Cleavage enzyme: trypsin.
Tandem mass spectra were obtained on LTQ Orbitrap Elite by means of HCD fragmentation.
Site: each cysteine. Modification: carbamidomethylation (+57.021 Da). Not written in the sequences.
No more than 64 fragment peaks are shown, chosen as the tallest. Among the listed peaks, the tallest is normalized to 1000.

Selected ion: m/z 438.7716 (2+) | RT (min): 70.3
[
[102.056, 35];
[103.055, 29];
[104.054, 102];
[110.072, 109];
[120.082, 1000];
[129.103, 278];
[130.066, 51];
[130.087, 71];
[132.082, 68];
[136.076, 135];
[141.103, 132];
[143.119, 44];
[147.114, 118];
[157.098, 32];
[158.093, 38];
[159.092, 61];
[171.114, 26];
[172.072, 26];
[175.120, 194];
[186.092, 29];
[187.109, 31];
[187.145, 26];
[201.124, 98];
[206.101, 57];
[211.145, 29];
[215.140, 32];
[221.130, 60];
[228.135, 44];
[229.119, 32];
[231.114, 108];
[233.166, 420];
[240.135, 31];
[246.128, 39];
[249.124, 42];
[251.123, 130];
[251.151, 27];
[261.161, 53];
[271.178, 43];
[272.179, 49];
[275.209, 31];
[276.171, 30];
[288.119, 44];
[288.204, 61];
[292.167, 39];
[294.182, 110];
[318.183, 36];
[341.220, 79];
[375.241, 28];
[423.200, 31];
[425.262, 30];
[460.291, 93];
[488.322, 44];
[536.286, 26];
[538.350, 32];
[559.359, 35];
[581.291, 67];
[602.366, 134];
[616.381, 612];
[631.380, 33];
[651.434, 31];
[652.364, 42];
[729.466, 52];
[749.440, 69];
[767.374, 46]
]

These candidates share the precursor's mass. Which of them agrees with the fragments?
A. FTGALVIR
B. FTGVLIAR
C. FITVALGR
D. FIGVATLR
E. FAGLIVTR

The peptide is FIGVATLR (D). Matches (b and y ions) = 4 for A, 4 for B, 4 for C, 8 for D and 5 for E.

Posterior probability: 99%
Ions assigned: 120.08: Imm-F, 129.10: int GV-CO, 143.12: int IG-CO, 157.10: int GV, 158.09: y_1-NH3, 171.11: int IG, 175.12: y_1, 187.15: int TL-CO, 215.14: int TL, 228.14: int GVA, 233.17: a_2, 261.16: b_2, 271.18: y_2-NH3, 288.20: y_2, 318.18: b_3, 341.22: int IGVA, 460.29: y_4, 559.36: y_5, 616.38: y_6, 729.47: y_7